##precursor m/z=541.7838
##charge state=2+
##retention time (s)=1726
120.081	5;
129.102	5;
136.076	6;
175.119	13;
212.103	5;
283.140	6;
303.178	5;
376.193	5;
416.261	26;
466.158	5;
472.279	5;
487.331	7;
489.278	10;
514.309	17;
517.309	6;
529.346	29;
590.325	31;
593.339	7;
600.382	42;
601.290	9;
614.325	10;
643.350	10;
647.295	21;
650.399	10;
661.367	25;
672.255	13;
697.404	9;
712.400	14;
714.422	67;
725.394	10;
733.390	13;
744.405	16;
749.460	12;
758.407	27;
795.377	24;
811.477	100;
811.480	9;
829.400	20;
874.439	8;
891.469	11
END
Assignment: (fo)-ENPNALLQR
Confidence: high
Next best: none
Chemical formula: C45H75N15O16; Theoretical neutral mass: 1081.5516 Da; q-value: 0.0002; Protein match: Small ribosomal subunit protein uS3c (rps3, Q08365); Taxon: Chlamydomonas reinhardtii; Order not fixed by the main ion series: E1-N2
Explained peaks:
175.119  y1
283.140  internal PNA
303.178  y2
416.261  y3
466.158  b4-17
529.346  y4
600.382  y5
697.404  y6-17
714.422  y6
811.480  y7

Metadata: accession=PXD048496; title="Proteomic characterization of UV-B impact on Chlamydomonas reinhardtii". Species: Chlamydomonas reinhardtii. Cells disrupted with glass beads; membrane-enriched pellet solubilized in SDS/Laemmli, stacked in NuPAGE gel, in-gel trypsin digestion; nanoLC-MS/MS on a C18 column with 120-min gradient, Q Exactive HF, label-free. Recorded for this sample: material: cells, membrane-enriched pellet; treatment: UV-B; time: 16 h; medium: High Salt Medium. Protein digestion was performed with trypsin. Spectra were acquired on Q Exactive HF.